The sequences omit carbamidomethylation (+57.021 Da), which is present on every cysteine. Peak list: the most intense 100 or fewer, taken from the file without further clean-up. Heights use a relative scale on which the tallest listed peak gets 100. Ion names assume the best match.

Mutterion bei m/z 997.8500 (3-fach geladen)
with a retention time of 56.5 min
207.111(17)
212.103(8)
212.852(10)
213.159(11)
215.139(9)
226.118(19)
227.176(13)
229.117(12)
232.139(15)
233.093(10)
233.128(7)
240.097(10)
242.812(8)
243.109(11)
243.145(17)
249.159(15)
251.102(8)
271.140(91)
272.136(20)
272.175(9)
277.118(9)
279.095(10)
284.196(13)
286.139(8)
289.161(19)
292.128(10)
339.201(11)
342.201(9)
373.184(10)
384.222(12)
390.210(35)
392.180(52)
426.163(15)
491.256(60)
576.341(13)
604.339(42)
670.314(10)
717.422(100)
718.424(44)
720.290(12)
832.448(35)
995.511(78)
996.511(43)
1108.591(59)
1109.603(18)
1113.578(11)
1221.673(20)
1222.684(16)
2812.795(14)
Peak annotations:
  213.159 int. VI
  215.139 int. LT
  227.176 int. LL
  229.117 int. DI
  232.139 y2
  243.109 int. NQ
  243.145 a3
  251.102 int. YS
  271.140 b3
  272.136 y3-NH3
  279.095 int. YD
  284.196 int. GLL
  286.139 int. ADV
  289.161 y3
  292.128 int. SFG
  342.201 int. DIL
  373.184 y4-NH3
  384.222 b4
  390.210 y4
  392.180 int. LYD
  491.256 y5
  604.339 y6
  717.422 y7
  718.424 y7 isotope
  832.448 y8
  995.511 y9
  996.511 y9 isotope
  1108.591 y10
  1109.603 y10 isotope
  1221.673 y11
  1222.684 y11 isotope
Plausible peptides:
#1 GNVIYNQQADVYSFGLLLYDILTTGGR with an M+1 precursor 90%
Modifications: none; Formula: C136H208N34O42; Intensity explained: 81%; Cleavages seen: 12 of 26; Source protein: Leucine-rich repeat serine/threonine-protein kinase 2 (LRRK2, Q5S007); Species: Homo sapiens; Precursor neutral mass: 2990.528 Da (M+1 peak)

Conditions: The sample comes from Homo sapiens. Protease used: trypsin. Fragmentation technique: HCD.